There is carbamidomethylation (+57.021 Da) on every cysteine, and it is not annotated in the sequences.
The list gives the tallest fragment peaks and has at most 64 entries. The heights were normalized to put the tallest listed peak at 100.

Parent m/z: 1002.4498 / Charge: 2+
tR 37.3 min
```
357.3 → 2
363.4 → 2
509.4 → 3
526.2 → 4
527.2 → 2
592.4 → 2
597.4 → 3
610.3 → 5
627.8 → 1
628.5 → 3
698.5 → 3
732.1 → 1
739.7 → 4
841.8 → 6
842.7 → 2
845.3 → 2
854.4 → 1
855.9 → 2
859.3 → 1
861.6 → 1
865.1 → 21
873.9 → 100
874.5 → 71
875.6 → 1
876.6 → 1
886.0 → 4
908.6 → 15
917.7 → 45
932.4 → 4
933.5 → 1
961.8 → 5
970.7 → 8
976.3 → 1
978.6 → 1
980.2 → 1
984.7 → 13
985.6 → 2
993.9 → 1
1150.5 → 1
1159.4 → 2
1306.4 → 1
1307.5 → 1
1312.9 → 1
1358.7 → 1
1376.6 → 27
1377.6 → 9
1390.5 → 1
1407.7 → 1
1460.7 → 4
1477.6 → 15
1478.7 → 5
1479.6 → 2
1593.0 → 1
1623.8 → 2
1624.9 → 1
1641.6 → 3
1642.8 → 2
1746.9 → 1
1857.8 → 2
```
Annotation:
mz,ion
526.2,y4
597.4,y5 +A
698.5,y6 +T
845.3,y7 +F
932.4,y8 +S
1376.6,y12
1477.6,y13 +T
873.9,y16(2+) +PGD
917.7,y17(2+) +S
628.5,b7
854.4,b9 +PE
1641.6,b16
1857.8,b18 +TD
865.1,y16-18(2+)
908.6,y17-18(2+)
610.3,b7-18
933.5,y8+i
1377.6,y12+i
1642.8,b16+i
Top hit: GLSPGDTPEM[+15.9949]ASFTAYTDK
Probability: 0.99
Mods: oxidation on M10 | Precursor mass error: +1.0 ppm | Share of listed intensity explained: 62% | Measured neutral mass: 2002.885 Da | Residues whose order the peaks leave open: G1-L2, P4-D6, P8-E9, M10-A11, T17-D18

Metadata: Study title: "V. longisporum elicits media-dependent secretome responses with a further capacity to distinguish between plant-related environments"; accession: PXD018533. The specimen is from Verticillium longisporum. Sample conditions: strain: Vl43; material: culture supernatant (exoproteome); medium: simulated xylem medium; time: 4 days in test medium after 4 days pre-culture. enzyme=trypsin. Data were collected with CID fragmentation on LTQ Orbitrap Velos. Fragment m/z values are accurate only to about 0.5.